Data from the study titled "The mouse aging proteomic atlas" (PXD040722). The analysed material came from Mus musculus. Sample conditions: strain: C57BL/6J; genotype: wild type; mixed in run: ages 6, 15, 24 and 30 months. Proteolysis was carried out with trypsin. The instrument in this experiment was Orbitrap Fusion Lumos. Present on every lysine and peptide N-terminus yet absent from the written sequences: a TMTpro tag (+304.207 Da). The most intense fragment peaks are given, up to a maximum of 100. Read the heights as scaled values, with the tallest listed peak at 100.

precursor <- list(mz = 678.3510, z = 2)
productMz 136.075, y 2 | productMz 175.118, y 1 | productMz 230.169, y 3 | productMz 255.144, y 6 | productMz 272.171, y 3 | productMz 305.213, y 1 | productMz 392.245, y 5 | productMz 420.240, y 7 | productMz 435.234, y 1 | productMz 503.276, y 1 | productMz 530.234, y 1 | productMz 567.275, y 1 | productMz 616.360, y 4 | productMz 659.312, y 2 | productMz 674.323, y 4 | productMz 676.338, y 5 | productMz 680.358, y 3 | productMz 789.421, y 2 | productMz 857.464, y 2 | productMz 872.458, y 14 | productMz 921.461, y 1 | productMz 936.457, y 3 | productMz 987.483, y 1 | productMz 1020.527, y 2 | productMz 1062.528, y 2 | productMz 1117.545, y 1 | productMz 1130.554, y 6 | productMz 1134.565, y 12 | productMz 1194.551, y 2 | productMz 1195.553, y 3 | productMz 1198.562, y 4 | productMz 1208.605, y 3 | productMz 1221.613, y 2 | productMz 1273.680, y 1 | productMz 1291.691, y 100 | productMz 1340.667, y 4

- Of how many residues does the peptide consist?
  It has 9 residues.

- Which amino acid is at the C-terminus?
  Arginine (R)

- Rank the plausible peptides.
  DM(+15.99)LPGSYPR, probability 0.99

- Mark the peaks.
  immonium Y 136.075; y1 175.118; y2-NH3 255.144; y2 272.171; whole tag 305.213; a1 392.245; b1 420.240; y3 435.234; b2-CH4SO 503.276; b2 567.275; b3-CH4SO 616.360; y6-NH3 659.312; y6 676.338; b3 680.358; y7 789.421; b6-CH4SO 857.464; y8-CH4SO 872.458; b6 921.461; y8 936.457; b7-CH4SO 1020.527

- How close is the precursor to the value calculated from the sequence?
  The m/z calculates to 678.3511, so the error is -0.1 ppm.